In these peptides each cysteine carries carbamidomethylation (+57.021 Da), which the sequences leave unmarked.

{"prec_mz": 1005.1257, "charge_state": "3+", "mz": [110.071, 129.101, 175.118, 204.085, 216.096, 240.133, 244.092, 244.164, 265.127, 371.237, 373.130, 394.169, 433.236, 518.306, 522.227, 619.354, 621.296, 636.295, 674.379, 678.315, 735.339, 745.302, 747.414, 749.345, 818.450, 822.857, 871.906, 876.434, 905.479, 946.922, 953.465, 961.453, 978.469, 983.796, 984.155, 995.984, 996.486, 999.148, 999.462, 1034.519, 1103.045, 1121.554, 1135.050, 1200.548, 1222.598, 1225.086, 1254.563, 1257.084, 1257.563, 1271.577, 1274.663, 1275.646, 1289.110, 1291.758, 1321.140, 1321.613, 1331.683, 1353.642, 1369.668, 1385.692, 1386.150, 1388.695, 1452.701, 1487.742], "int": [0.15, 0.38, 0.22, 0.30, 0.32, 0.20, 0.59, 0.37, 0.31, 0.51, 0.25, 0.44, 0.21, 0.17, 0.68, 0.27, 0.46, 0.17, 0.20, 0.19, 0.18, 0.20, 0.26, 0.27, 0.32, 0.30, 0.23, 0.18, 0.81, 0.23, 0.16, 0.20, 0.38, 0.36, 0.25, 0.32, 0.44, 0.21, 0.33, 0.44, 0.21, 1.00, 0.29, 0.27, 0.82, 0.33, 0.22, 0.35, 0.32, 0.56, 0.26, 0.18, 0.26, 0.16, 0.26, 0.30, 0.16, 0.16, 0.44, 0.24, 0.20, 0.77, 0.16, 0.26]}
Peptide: NEEKEDLRGEAPEM[+15.9949]FTSESAQTFPVR - 90%
Modifications: oxidation on M14; Elemental formula: C127H197N35O48S; Calculated mass: 3012.3771 Da; Precursor mass error: -7.2 ppm; Matched intensity: 56%; Bonds covered: 18 of 25; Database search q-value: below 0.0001; Taxon: Homo sapiens; Observed mass: 3012.355 Da; Residues the ladder does not order: N1-E2, E5-D6, L7-E10, P12-E13, P24-V25
Peak labels:
m/z 175.118: y1
m/z 216.096: a2
m/z 244.092: b2
m/z 371.237: y3
m/z 373.130: b3
m/z 518.306: y4
m/z 619.354: y5
m/z 636.295: b11++
m/z 745.302: b6
m/z 747.414: y6
m/z 749.345: b13++
m/z 818.450: y7
m/z 822.857: b14++
m/z 871.906: y15++
m/z 905.479: y8
m/z 946.922: b16++
m/z 983.796: parent-CH4SO+++
m/z 996.486: b8-H2O
m/z 999.462: parent-NH3+++
m/z 1034.519: y9
m/z 1103.045: y20-CH4SO++
m/z 1121.554: y10
m/z 1135.050: y20++
m/z 1200.548: b10
m/z 1222.598: y11
m/z 1225.086: y22-CH4SO++
m/z 1254.563: b11-NH3
m/z 1257.084: y22++
m/z 1271.577: b11
m/z 1321.140: y23++
m/z 1369.668: y12
m/z 1452.701: y13-CH4SO

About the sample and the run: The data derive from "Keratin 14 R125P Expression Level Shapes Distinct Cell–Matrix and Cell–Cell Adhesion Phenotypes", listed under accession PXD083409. Sample origin: Homo sapiens. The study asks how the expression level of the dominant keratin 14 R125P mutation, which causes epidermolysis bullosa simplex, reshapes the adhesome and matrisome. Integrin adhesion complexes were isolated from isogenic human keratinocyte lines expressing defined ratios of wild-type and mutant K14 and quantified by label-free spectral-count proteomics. Sample details: material: integrin adhesion complexes from keratinocytes; time: 72 h culture; extract: DTBP-crosslinked integrin adhesion complex isolation, in-gel trypsin digestion. Proteins were digested with trypsin. The measurements were made on Q Exactive HF.